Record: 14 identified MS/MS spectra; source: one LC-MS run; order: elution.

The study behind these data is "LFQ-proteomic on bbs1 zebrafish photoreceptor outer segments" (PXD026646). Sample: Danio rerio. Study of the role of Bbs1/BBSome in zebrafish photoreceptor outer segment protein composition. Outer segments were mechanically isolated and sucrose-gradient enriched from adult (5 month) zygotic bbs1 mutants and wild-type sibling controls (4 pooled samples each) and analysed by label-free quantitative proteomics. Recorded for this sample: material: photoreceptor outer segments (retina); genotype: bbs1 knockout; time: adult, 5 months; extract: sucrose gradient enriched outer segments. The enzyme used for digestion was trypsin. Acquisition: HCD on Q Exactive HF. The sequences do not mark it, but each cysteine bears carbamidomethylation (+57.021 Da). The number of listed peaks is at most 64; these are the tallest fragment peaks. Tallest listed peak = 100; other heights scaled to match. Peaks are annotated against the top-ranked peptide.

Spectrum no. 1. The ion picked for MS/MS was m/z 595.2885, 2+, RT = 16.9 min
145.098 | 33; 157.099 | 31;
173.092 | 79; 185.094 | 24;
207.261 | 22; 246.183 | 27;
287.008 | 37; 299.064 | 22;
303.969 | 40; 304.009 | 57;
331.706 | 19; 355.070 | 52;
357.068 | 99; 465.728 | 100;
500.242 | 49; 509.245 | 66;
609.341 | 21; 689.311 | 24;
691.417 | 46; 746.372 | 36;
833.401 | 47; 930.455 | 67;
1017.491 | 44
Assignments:
y2: 246.183
y7: 746.372
y8: 833.401
y9: 930.455
y9^2: 465.728
y10: 1017.491
y10^2: 509.245
b2: 173.092
y10-H2O^2: 500.242
a2: 145.098
int. SP-CO: 157.099
int. SP: 185.094
Suggested sequence: TASPSGEQGEVK
P(correct): 90%

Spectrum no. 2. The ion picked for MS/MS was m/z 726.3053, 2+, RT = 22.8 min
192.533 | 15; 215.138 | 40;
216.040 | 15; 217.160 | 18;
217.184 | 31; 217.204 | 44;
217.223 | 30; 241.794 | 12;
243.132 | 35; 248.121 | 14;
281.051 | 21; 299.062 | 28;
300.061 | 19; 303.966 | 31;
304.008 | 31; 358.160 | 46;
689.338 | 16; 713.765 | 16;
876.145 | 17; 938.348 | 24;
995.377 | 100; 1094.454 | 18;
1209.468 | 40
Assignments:
y8: 938.348
y9: 995.377
y10: 1094.454
y11: 1209.468
b2: 243.132
b3: 358.160
a2: 215.138
Suggested sequence: IEDVGSDDEEDTK
P(correct): 90%

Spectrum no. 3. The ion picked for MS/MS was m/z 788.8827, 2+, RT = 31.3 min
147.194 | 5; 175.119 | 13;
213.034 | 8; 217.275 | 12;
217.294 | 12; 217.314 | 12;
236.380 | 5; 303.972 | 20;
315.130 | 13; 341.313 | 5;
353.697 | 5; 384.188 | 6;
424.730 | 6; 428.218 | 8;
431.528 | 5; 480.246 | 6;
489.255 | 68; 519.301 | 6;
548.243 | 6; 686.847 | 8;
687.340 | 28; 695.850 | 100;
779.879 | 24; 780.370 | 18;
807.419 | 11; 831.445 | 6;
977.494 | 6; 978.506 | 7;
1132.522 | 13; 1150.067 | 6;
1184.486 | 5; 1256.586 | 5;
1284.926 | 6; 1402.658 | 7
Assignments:
y1: 175.119
y4: 519.301
y7^2: 424.730
y8: 977.494
y8^2: 489.255
y12^2: 695.850
b3: 315.130
b4: 428.218
b13: 1402.658
y8-H2O^2: 480.246
y10-NH3: 1132.522
y12-H2O^2: 686.847
y12-NH3^2: 687.340
precursor-H2O^2: 779.879
precursor-NH3^2: 780.370
y8 isotope: 978.506
Suggested sequence: ADQLGDESLESTRR
P(correct): 99%

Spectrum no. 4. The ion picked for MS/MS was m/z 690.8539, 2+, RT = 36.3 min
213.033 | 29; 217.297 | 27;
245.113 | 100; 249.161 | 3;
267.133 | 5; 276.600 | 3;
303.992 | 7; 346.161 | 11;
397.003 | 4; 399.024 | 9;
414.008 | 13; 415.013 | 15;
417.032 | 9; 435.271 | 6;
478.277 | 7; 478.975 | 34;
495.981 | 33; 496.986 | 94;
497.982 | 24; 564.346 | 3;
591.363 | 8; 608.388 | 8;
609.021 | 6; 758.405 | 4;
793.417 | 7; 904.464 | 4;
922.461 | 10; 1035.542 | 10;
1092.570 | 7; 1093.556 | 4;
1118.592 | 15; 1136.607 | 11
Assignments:
y2: 245.113
y3: 346.161
b4: 435.271
b7: 793.417
b8: 922.461
b9: 1035.542
b10: 1136.607
b10-H2O: 1118.592
Suggested sequence: VVVHQETEITPE
P(correct): 90%

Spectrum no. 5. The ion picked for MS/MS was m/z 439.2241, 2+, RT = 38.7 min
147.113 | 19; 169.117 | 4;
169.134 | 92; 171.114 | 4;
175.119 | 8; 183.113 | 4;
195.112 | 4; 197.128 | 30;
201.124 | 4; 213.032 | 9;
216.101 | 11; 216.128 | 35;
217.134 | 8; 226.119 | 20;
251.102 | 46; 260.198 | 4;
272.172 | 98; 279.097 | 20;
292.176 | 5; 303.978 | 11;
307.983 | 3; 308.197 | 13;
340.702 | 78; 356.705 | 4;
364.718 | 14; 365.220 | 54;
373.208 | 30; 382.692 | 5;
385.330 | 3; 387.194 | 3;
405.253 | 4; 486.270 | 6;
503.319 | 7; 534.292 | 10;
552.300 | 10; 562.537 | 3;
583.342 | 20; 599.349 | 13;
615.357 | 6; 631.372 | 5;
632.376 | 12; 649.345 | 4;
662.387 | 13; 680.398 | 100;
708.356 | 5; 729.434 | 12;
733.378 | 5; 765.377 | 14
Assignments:
y1: 175.119
y2: 272.172
y3: 387.194
y4: 486.270
y5: 599.349
b2: 279.097
a2: 251.102
Suggested sequence: DYIVDPR
P(correct): 98%

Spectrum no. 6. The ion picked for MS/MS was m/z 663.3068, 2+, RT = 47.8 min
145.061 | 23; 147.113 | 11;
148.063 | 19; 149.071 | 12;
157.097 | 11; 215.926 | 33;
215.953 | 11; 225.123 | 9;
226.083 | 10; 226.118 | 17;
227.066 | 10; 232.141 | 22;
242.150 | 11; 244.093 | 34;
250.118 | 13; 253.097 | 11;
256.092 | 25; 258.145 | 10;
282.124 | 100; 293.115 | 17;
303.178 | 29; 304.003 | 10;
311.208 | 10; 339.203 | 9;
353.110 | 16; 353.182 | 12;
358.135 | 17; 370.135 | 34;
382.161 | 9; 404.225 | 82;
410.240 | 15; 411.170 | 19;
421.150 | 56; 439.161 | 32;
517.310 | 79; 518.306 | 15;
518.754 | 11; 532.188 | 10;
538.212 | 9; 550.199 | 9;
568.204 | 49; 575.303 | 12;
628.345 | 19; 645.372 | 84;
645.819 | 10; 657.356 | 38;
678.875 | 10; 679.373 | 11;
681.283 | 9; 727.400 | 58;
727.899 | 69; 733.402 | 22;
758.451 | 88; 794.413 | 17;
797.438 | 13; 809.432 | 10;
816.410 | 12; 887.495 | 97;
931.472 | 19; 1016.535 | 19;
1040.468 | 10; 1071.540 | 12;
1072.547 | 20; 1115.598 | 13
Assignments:
y1: 147.113
y5: 575.303
y9: 1040.468
b2: 157.097
y6-NH3^2: 353.182
a3: 258.145
Suggested sequence: GVEGM[Oxidation]NFADIEK
P(correct): 90%

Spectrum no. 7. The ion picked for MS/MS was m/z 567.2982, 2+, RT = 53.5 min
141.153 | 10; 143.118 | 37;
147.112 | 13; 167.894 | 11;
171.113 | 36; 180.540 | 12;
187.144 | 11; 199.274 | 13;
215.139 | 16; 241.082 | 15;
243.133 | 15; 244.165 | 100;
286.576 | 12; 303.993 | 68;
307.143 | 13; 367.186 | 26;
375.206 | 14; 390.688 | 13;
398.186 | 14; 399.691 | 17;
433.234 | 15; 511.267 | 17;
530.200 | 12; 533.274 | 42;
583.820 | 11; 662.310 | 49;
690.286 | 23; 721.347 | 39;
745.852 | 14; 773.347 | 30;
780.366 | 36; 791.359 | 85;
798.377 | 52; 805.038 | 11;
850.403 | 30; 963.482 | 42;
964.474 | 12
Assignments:
y1: 147.112
y7: 721.347
y8: 850.403
y9: 963.482
b2: 171.113
a2: 143.118
Suggested sequence: AVLEDMTAVGK
P(correct): 90%
Looks chimeric with: LM[Oxidation]HLADTIEEGTMPK, charge 3, m/z 567.94; its peaks: y2 244.165, y3 375.206, b3 398.186, b4 511.267, y5 533.274, y7 791.359, b7 798.377

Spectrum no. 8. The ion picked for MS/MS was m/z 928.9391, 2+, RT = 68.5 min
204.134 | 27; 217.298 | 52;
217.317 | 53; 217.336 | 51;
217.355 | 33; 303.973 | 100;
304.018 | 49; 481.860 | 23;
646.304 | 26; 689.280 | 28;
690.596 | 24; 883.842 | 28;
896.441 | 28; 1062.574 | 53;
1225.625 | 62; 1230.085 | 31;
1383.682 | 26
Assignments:
y2: 204.134
y10: 1062.574
y11: 1225.625
y13: 1383.682
Suggested sequence: TEDQGTYTCVASNILGK
P(correct): 90%

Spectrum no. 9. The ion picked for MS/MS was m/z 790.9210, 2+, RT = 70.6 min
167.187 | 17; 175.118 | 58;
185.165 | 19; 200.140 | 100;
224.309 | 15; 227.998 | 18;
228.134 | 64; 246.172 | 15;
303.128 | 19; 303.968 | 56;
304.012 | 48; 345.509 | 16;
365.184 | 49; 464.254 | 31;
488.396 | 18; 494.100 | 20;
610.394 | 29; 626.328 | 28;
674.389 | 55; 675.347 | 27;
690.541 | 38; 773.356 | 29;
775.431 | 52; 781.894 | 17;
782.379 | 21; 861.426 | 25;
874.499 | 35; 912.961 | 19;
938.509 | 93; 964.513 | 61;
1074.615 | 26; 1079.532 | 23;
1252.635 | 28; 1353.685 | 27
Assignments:
y3: 365.184
y4: 464.254
y6: 674.389
y7: 775.431
y8: 938.509
b2: 228.134
y6-CH4SO: 610.394
y8-CH4SO: 874.499
y10-CH4SO: 1074.615
a2: 200.140
int. TNS: 303.128
Suggested sequence: NLTNSLYTPIVAM[Oxidation]K
P(correct): 90%

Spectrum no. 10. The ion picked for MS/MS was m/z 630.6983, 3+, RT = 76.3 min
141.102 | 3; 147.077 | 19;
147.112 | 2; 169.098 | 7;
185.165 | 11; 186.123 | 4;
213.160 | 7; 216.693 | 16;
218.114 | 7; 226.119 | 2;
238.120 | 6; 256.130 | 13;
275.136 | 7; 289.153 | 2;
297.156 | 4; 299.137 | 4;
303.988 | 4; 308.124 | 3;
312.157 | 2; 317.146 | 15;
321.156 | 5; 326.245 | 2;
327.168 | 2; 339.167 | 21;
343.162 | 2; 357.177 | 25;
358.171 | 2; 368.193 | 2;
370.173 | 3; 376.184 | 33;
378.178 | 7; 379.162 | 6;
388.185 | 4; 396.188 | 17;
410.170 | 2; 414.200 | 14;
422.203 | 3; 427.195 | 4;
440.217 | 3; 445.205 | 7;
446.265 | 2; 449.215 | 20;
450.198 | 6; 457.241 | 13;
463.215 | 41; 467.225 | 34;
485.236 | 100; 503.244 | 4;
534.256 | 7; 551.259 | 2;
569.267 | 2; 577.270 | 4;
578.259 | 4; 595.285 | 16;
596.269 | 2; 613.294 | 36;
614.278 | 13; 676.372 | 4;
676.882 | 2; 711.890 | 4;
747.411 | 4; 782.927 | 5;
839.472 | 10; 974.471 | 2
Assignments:
y1: 147.112
y4: 446.265
y13^2: 676.372
y14^2: 711.890
y15^2: 747.411
y16^2: 782.927
y17^2: 839.472
b2: 213.160
b3: 326.245
a2: 185.165
Suggested sequence: IVLAAAGGVSHNQLIDLAK
P(correct): 90%

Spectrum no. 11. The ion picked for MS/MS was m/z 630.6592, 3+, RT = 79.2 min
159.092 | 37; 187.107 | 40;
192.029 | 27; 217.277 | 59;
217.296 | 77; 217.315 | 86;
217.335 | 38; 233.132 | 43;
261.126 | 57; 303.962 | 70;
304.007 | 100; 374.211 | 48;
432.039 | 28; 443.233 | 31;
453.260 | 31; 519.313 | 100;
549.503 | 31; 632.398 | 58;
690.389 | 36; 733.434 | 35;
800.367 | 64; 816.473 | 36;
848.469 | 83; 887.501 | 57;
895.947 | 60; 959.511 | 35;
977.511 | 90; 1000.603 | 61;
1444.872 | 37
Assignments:
y5: 519.313
y6: 632.398
y8: 848.469
y9: 977.511
y16^2: 895.947
b2: 187.107
b7: 800.367
y9-H2O: 959.511
Suggested sequence: VSQNHSFLEDTLASTIK
P(correct): 99%

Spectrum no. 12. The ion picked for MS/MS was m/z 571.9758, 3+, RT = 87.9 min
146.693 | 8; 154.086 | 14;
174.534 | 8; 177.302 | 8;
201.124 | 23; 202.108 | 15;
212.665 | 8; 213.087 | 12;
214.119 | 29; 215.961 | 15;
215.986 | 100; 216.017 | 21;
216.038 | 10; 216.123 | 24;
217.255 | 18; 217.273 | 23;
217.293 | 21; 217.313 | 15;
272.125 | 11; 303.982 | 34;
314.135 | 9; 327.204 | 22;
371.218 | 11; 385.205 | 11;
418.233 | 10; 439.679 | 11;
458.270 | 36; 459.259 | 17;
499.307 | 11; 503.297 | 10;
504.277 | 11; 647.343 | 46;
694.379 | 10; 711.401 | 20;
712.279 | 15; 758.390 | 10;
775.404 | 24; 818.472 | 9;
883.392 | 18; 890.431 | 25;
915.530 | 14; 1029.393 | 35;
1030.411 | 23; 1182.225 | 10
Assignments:
y4: 503.297
y6: 647.343
y7: 775.404
y8: 890.431
b2: 214.119
b3: 327.204
b7: 711.401
y7-NH3: 758.390
b7-NH3: 694.379
int. GDV: 272.125
int. LGDV: 385.205
Suggested sequence: VNILGDVIDQGSTNLR
P(correct): 90%

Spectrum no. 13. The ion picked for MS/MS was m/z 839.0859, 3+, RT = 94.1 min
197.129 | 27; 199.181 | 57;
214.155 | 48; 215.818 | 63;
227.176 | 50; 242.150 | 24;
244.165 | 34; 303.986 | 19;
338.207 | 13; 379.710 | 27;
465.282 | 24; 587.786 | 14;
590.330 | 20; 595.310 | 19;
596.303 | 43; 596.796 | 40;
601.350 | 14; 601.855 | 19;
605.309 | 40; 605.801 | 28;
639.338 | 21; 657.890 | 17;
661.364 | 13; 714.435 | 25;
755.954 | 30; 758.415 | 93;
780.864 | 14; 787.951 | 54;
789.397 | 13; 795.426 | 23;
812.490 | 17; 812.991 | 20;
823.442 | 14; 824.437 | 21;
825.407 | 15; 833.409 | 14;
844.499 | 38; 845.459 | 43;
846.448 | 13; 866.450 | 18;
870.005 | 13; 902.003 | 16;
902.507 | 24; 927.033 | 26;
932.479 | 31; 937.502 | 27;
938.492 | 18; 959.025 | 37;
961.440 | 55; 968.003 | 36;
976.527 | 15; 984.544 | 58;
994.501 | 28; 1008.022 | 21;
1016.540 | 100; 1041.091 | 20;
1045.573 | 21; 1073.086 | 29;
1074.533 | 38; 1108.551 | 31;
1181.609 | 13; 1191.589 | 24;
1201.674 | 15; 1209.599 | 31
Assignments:
y2: 244.165
y5: 595.310
y7: 789.397
y9: 961.440
y10: 1074.533
y14^2: 780.864
b2: 242.150
b3-NH3: 338.207
b7-H2O: 824.437
a2: 214.155
precursor-NH3^3: 833.409
Suggested sequence: QIIEQMVIDEELLGDGHSYTPK
P(correct): 90%

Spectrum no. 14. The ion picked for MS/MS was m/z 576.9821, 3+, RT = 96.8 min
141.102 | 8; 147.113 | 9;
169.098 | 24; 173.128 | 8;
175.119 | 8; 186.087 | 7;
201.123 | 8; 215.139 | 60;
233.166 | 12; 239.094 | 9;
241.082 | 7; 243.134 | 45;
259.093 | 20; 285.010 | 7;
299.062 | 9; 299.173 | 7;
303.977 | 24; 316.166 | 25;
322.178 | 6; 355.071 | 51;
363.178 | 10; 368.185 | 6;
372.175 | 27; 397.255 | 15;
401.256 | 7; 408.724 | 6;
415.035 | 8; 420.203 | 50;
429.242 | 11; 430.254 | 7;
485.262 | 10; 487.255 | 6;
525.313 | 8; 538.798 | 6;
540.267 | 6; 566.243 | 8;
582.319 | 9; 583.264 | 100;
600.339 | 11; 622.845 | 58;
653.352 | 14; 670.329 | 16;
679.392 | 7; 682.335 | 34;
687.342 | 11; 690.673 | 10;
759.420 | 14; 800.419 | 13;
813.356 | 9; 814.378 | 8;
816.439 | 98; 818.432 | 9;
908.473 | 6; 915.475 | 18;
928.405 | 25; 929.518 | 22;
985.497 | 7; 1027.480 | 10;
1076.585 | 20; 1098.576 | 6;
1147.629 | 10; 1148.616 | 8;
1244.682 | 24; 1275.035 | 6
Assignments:
y1: 147.113
y3: 397.255
y4: 525.313
y6: 759.420
y7: 816.439
y7^2: 408.724
y8: 929.518
y9: 1076.585
y9^2: 538.798
y10: 1147.629
y11: 1244.682
y11^2: 622.845
y12^2: 679.392
b2: 243.134
b3: 372.175
b4: 485.262
b5: 582.319
b6: 653.352
b7: 800.419
a2: 215.139
int. PA-CO: 141.102
int. PA: 169.098
int. EE-H2O: 241.082
int. EE: 259.093
int. PAF: 316.166
Suggested sequence: IEELPAFIGSFQHLK
P(correct): 99%